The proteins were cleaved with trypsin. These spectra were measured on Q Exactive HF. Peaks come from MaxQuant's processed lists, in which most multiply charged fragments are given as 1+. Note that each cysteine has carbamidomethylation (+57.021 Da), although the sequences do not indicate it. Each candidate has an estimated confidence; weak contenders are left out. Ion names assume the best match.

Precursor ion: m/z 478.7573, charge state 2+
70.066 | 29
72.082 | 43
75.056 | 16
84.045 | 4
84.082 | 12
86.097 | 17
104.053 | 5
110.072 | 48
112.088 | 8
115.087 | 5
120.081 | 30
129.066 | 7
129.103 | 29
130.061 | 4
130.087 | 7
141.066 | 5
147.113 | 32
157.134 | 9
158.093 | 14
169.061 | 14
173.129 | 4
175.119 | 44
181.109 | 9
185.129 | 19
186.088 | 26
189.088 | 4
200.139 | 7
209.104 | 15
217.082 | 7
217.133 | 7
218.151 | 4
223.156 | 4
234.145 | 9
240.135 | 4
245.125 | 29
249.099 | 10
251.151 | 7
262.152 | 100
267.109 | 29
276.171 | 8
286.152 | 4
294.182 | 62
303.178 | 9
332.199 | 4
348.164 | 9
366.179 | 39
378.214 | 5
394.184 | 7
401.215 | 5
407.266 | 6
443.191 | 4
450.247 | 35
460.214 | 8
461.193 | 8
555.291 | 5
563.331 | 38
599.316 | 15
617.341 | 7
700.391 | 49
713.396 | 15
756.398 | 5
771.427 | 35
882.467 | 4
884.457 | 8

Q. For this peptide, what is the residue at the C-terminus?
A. Arginine, written R.

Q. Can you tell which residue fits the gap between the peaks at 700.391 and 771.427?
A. The residue mass of alanine (A) is 71.037, which matches the gap of 71.036.

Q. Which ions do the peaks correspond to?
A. y_1 175.119, y_3 303.178, y_4 450.247, y_5 563.331, y_6 700.391, y_7 771.427, b_2 186.088, b_4 394.184, y_3-NH3 286.152, y_8-NH3 882.467, b_2-NH3 169.061, a_2 158.093, imm(Q-NH3) 84.045, imm(L/I) 86.097, imm(H) 110.072, imm(R-NH3) 112.088, imm(F) 120.081

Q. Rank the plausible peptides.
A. GQAHLFGAR
Match confidence: 99%

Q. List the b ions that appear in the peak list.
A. b2 and b4.